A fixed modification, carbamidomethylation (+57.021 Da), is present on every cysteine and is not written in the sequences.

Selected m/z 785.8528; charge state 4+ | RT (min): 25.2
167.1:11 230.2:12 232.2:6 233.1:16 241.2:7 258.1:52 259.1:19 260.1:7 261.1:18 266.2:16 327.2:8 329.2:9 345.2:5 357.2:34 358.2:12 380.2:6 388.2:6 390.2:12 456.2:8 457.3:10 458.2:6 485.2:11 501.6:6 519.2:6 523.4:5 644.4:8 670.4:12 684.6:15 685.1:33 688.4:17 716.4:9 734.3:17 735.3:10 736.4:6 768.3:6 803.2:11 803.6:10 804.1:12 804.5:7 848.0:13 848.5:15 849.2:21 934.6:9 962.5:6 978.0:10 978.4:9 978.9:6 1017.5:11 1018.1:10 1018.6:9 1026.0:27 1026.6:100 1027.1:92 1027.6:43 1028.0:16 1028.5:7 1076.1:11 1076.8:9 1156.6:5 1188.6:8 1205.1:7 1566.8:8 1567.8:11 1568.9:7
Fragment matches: 716.4 y6; 501.6 y8²⁺; 1566.8 y14; 848.0 y16²⁺; 1026.0 y20²⁺; 684.6 y20³⁺; 261.1 b2; 519.2 b4; 734.3 b7; 258.1 y2-H2O; 233.1 a2; 390.2 y3 or b3; 735.3 b7 13C
Proposed peptide: MEEESGAPCVPSGN[Deamidated]GAPGPKGEERPTQNEK (medium, 75%); MEEESGAPCVPSGNGAPGPKGEERPTQN[Deamidated]EK (very low, 10%)
Protein match: Heterogeneous nuclear ribonucleoprotein M (Hnrnpm, Q9D0E1)
Precursor neutral mass: 3139.382 Da

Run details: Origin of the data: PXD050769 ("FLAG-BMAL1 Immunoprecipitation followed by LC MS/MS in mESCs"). The analysed material came from Mus musculus. Experimental condition: strain: embryonic stem cells; material: nuclear extract; genotype: FLAG-BMAL1 expressing; treatment: anti-FLAG immunoprecipitation; extract: anti-FLAG pull-down, on-bead tryptic digest. The protease used was trypsin. Precursors were fragmented using HCD; instrument: LTQ Orbitrap. Fragment tolerance: 0.5 m/z.